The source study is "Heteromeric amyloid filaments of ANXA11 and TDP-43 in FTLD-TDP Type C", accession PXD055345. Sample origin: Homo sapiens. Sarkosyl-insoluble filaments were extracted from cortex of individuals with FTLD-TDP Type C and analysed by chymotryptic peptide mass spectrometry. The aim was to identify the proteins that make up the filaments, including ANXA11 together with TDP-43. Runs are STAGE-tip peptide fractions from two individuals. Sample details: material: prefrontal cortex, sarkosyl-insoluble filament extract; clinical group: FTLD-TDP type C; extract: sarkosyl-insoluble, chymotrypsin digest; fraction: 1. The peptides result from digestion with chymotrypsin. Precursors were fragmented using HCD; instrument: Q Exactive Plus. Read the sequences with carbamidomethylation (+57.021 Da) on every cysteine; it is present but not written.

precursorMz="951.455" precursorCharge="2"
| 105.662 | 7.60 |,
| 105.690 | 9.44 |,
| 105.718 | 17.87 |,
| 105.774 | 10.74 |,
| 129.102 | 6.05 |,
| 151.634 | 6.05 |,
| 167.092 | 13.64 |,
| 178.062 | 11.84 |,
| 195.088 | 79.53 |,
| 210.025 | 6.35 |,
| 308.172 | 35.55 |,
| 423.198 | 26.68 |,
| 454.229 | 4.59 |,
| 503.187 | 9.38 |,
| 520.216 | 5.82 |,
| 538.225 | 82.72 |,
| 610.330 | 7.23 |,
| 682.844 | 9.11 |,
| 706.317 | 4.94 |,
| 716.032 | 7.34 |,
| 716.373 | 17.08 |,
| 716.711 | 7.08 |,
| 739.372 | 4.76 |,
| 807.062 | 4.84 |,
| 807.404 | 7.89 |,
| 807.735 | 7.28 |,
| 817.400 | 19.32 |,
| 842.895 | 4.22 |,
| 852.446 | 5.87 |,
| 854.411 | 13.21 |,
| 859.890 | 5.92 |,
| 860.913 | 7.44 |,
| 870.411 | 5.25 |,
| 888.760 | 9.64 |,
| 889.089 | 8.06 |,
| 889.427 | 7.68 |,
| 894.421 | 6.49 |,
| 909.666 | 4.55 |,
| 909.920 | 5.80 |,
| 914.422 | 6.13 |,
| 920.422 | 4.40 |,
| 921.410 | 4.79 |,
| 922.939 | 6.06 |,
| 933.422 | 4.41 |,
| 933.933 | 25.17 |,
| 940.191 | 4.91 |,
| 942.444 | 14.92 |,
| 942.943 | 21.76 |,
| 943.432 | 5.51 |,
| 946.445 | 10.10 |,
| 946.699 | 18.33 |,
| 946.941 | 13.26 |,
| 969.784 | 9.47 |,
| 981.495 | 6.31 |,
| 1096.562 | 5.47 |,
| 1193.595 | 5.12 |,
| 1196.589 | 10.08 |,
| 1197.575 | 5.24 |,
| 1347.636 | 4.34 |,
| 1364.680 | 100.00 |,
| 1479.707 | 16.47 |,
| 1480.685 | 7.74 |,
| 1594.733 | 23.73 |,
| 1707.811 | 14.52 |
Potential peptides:
#1 GHLDDPASQEIERGKSY | 99%
Modified residues: none | From protein: Aconitate hydratase, mitochondrial (ACO2, Q99798) | Precursor neutral mass: 1900.895 Da | Residues whose order the peaks leave open: P6-A7, S8-Q9, E10-I11, G14-K15
Identified fragments: 167.09 -> a2; 195.09 -> b2; 308.17 -> b3; 423.20 -> b4; 454.23 -> y4; 520.22 -> b5-H2O; 538.23 -> b5; 610.33 -> y5; 682.84 -> y12^2; 706.32 -> b7; 739.37 -> y6; 817.40 -> b15^2; 854.41 -> y15^2; 860.91 -> b16^2; 914.42 -> y16-NH3^2; 921.41 -> b9; 922.94 -> y16^2; 942.44 -> precursor-H2O^2; 942.94 -> precursor-NH3^2; 981.50 -> y8; 1196.59 -> y10; 1364.68 -> y12; 1479.71 -> y13; 1594.73 -> y14; 1707.81 -> y15